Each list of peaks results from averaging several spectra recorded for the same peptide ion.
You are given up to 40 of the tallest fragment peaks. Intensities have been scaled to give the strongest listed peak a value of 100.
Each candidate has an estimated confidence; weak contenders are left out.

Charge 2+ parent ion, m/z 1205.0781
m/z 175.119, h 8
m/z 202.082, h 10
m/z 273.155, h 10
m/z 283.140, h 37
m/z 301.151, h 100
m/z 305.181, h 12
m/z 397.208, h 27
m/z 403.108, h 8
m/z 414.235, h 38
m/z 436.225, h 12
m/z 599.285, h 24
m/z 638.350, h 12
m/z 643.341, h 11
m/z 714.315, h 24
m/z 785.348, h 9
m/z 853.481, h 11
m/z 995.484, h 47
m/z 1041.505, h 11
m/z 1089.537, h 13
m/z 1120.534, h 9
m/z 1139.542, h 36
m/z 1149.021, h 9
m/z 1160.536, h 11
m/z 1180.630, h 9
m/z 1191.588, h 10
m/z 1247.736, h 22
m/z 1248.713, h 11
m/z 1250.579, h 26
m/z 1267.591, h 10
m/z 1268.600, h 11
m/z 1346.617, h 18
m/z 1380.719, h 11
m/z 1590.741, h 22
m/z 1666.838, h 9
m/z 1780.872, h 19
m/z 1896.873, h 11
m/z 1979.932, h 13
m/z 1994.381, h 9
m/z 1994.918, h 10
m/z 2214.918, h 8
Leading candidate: NSVLVDN(+0.98)GDLIQ(+0.98)GSPLADYMSAK
Assignment confidence: 99%
Formula: C103H165N25O39S
Monoisotopic mass: 2408.1417 Da
Explained intensity: 63%
Protein match: 2',3'-cyclic-nucleotide 2'-phosphodiesterase/3'-nucleotidase (cpdB, P08331)
Protein positions: 68-90
Order taken from the database: N1-S2, D6-N7, G8-I11, G13-S14, P15-L16, S21-K23
Annotation: 202.082 = b2 | 273.155 = a3 | 283.140 = b3-H2O | 301.151 = b3 | 305.181 = y3 | 397.208 = b4-NH3 | 403.108 = DN(+0.98)GD internal | 414.235 = b4 | 436.225 = y4 | 599.285 = y5 | 714.315 = y6 | 785.348 = y7 | 995.484 = y9 | 1139.542 = y11 | 1250.579 = y12-H2O | 1268.600 = y12 | 1666.838 = y16 | 1896.873 = y18

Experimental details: The sample is from Escherichia coli. The fragments were produced by HCD.